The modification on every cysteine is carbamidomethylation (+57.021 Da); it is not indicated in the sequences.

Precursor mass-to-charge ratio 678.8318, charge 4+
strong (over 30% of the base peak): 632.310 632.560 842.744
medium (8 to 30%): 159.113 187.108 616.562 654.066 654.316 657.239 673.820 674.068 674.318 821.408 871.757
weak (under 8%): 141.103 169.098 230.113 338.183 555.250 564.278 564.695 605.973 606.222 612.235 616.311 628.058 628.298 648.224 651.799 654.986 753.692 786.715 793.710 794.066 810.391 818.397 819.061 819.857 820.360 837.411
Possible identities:
* VSPAVLVHRDGREQEAEQM[Oxidation]PEYR, probability 90%
Mods: oxidation on M19
Formula: C114H182N36O39S
Intensity explained: 72%
Bonds covered: 8 of 22
Protein match: Butyrophilin subfamily 1 member A1 (BTN1A1, Q13410)
Protein positions: 70-92
Taxon: Homo sapiens
Explained peaks: a2 (159.11), b2-H2O (169.10), b2 (187.11), y2 (338.18), y4 (564.28), y21⁴⁺ (632.31), y21⁴⁺+i (632.56), y22⁴⁺ (654.07), y22⁴⁺+i (654.32), y18³⁺ (753.69), y19³⁺ (786.72), y20³⁺ (810.39), y13²⁺ (819.86), y13²⁺+i (820.36), y21³⁺ (842.74), y22³⁺ (871.76)

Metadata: The sample was taken from Homo sapiens. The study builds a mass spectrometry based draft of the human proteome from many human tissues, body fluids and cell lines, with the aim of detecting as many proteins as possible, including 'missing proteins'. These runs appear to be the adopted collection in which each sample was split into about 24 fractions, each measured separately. Enzyme used for proteolysis: trypsin. How were the ions fragmented? By HCD.